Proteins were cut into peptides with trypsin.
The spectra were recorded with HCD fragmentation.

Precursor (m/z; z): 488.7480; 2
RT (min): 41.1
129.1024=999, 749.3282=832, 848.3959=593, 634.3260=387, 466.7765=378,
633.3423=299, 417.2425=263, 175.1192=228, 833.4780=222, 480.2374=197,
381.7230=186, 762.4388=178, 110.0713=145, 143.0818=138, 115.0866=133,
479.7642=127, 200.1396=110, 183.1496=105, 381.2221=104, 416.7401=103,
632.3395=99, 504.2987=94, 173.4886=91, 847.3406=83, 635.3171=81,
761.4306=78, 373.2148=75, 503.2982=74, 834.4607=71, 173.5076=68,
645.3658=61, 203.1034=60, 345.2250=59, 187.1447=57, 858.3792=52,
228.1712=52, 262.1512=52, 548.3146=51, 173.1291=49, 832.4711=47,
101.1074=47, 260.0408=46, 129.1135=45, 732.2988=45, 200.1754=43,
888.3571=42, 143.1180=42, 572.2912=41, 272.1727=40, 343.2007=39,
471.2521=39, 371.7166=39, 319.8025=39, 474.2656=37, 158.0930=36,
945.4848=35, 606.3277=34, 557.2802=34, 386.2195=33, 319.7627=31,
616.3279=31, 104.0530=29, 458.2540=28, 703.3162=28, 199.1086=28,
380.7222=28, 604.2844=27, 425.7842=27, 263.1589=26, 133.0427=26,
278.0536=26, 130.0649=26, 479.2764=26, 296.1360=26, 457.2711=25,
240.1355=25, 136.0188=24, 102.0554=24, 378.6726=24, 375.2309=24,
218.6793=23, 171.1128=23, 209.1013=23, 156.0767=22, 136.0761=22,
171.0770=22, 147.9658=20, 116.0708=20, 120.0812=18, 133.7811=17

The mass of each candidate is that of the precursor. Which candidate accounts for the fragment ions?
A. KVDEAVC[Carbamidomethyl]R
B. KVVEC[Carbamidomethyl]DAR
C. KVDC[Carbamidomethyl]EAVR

The answer is C.

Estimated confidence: 99%
Ions assigned: 101.1074 (a1); 102.0554 (E immonium); 129.1135 (R immonium); 133.0427 (C(cam) immonium); 158.0930 (y1-NH3); 175.1192 (y1); 200.1754 (a2); 228.1712 (b2); 343.2007 (b3); 345.2250 (y3); 474.2656 (y4); 480.2374 (precursor-NH3++); 703.3162 (b6); 732.2988 (y6-NH3); 749.3282 (y6); 848.3959 (y7)